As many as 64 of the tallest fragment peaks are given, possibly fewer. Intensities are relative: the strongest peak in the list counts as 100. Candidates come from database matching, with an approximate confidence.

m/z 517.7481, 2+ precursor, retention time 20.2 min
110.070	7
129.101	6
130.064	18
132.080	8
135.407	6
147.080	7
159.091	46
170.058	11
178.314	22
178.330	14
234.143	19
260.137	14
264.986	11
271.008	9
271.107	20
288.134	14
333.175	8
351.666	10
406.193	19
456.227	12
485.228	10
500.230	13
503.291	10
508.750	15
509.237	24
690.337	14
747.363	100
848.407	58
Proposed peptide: WTGGVQGDSK
Certainty: very strong
Modified residues: none
Elemental formula: C44H67N13O16
Monoisotopic mass: 1033.4829 Da
Precursor mass error: -1.2 ppm
Matched intensity: 63%
Cleavages seen: 5 of 9
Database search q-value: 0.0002
Neutral mass: 1033.482 Da
Fragment matches: 234.143 = y2+, 406.193 = y4+, 690.337 = y7+, 747.363 = y8+, 848.407 = y9+, 288.134 = b2+, 129.101 = y1-H2O+, 260.137 = a2+, 508.750 = precursor-H2O++, 509.237 = precursor-NH3++, 159.091 = W immonium

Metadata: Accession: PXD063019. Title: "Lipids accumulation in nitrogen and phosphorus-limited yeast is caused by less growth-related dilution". Species listed for the study: Yarrowia lipolytica and Rhodotorula toruloides. Sample conditions: strain: IFO0880; material: cells; method: label-free data-dependent acquisition, Orbitrap Fusion Lumos. The peptides come from proteins digested with trypsin. The peptide ions were fragmented by HCD.